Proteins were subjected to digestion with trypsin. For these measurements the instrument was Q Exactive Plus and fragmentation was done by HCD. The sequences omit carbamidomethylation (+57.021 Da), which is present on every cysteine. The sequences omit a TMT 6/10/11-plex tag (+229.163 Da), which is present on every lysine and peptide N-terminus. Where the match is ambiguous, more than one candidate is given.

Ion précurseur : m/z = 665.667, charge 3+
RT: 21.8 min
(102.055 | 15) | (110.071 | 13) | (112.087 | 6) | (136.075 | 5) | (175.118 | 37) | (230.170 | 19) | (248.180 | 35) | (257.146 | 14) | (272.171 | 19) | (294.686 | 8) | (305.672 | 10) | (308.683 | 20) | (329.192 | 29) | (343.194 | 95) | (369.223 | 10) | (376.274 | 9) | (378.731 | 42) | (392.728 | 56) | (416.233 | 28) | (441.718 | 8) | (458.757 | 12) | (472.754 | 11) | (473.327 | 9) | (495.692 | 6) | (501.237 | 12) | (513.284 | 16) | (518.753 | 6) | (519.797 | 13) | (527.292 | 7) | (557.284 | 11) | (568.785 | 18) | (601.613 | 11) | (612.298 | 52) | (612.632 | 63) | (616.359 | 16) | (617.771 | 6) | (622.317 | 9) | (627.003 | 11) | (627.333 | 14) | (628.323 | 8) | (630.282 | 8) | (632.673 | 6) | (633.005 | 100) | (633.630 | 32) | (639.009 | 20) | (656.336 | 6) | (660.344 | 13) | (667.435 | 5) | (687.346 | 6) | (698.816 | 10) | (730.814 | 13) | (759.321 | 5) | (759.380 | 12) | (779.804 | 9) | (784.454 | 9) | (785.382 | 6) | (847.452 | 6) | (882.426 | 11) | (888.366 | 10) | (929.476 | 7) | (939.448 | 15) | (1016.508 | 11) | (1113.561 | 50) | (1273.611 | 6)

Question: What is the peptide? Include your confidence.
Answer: RTES(+79.97)VPSGINNQVER
ID confidence: 99%

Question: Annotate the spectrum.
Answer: Imm-E = 102.055; Imm-R-NH3 = 112.087; y1 = 175.118; tag ion = 230.170; b3++ = 308.683; b4-H3PO4++ = 343.194; b5-H3PO4++ = 392.728; b5++ = 441.718; y10++ = 557.284; b3 = 616.359; parent-H3PO4+++ = 633.005; b5-H3PO4 = 784.454; b5 = 882.426; y8 = 929.476; y9 = 1016.508; y10 = 1113.561

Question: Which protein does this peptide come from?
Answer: non-specific serine/threonine protein kinase (ksr1b, A0AB32T8U5), residues 458 to 472.

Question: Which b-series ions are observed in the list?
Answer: b3 and b5.

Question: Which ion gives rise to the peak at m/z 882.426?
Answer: The peak at m/z 882.426 belongs to b5, i.e. the first 5 residues (RTESV), charge 1+.

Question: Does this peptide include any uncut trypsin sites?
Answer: 1 missed, following R1.